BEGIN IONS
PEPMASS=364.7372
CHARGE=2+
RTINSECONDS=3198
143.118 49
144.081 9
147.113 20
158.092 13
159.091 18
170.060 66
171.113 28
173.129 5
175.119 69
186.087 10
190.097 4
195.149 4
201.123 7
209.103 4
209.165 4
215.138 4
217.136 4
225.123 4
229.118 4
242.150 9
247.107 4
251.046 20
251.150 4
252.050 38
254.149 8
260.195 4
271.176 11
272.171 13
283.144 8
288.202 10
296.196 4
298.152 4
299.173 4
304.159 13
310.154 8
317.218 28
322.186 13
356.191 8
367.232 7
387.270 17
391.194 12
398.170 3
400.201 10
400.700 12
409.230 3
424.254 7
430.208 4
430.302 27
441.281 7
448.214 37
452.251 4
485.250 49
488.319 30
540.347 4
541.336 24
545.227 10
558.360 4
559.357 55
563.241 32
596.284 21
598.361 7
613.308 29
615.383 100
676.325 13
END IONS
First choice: LGQLGLK 0.99
PTMs: none
Formula: C33H61N9O9
Calculated mass: 727.4592 Da
Error: +0.9 ppm
Cleavages seen: 6 of 6
Measured neutral mass: 727.460 Da
Order taken from the database: none
Interpreted peaks: a2 = 143.12; y1 = 147.11; b2 = 171.11; y2 = 260.20; a3 = 271.18; b3 = 299.17; y3 = 317.22; internal-GQLG = 356.19; y4 = 430.30; b5-NH3 = 452.25; y5-NH3 = 541.34; y5 = 558.36; y6-NH3 = 598.36; y6 = 615.38

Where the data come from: Sample organism: Rattus norvegicus. Digest: trypsin. Acquired on Q Exactive with HCD.